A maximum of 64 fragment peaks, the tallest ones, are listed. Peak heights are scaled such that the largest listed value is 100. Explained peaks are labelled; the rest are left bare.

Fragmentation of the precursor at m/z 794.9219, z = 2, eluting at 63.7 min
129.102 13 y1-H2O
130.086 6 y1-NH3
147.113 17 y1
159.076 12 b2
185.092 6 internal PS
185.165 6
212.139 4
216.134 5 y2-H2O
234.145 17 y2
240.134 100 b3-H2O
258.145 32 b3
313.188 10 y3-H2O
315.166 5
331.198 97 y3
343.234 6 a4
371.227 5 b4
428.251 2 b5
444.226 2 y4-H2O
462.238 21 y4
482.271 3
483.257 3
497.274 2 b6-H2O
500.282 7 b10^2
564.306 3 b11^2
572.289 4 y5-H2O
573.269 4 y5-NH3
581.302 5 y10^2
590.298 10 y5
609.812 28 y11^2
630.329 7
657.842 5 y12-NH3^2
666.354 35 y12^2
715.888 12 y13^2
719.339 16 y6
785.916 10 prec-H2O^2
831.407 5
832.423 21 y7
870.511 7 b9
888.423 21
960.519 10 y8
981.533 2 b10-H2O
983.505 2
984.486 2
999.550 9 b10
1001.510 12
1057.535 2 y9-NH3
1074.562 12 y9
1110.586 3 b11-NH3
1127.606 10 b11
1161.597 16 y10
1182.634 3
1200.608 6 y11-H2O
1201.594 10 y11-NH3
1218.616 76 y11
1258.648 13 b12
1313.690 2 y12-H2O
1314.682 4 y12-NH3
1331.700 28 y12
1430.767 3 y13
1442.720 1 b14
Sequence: GTVIGSNKLEQMPSK
Confidence in the match: 99%
Mods: none; Calculated monoisotopic mass: 1587.8290 Da; Mass error: +0.1 ppm; Explained intensity: 91%; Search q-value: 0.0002; Source protein: Poly [ADP-ribose] polymerase 1 (PARP1, P09874); Residues: 593-607; Species: Homo sapiens; Precursor neutral mass: 1587.829 Da; Peptide ends: one end was not made by the enzyme; Residues whose order the peaks leave open: G1-T2

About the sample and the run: Species sampled: Homo sapiens. Experimental condition: strain: MDA-MB-231; material: cell lysate; extract: RNA pull-down with biotinylated antisense probe, on-bead tryptic digest. The digestion used trypsin. Which instrument and fragmentation? Orbitrap Exploris 480 and HCD.